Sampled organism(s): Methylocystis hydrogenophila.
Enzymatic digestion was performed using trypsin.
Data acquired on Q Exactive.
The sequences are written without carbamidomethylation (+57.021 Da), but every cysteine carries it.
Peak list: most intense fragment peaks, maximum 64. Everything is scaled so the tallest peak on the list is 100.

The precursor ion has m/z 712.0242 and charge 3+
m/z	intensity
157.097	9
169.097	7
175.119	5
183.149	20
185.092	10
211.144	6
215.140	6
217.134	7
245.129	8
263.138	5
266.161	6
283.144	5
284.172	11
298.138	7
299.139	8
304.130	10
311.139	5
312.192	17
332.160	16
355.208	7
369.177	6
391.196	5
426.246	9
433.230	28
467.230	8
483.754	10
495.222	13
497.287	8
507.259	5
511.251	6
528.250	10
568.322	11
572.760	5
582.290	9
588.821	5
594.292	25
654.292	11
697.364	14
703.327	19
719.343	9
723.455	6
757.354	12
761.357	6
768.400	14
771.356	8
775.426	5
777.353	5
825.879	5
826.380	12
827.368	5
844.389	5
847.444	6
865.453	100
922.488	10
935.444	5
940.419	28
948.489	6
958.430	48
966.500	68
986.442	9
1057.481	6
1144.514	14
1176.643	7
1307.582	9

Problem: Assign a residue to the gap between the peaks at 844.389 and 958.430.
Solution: Subtraction gives 114.041, which matches the residue mass of asparagine (N) (114.043).

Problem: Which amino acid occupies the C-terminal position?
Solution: K, lysine.

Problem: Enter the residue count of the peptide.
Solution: 20 residues long.

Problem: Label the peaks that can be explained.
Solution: 284.172 y2 +HK, 355.208 y3 +A, 426.246 y4 +A, 497.287 y5 +A, 568.322 y6 +A, 697.364 y7 +E, 768.400 y8 +A, 865.453 y9 +P, 433.230 y9(2+), 966.500 y10 +T, 483.754 y10(2+), 1176.643 y12 +PI, 588.821 y12(2+), 185.092 b2 +SP, 332.160 b3 +F, 495.222 b4 +Y, 594.292 b5 +V, 757.354 b6 +Y, 844.389 b7 +S, 958.430 b8 +N, 266.161 y2-18, 847.444 y9-18, 948.489 y10-18, 826.380 b7-18, 940.419 b8-18, 157.097 a2, 467.230 a4, 169.097 int PA, 183.149 int PI-28, 211.144 int PI, 215.140 int IT, 217.134 int PF-28, 245.129 int PF, 263.138 int YV, 283.144 int FY-28, 298.138 int PAE, 311.139 int FY, 312.192 int PIT, 369.177 int PAEA, 507.259 int PFYV, 511.251 int PAEAAA

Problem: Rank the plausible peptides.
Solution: SPFYVYSNPITPAEAAAAHK (95%)

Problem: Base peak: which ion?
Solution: The ion observed at m/z 865.453 is y9. It represents the last 9 residues (PAEAAAAHK), charge 1+.

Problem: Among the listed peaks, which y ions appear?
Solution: y2, y3, y4, y5, y6, y7, y8, y9, y10 and y12.

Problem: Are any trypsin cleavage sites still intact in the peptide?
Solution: No missed sites.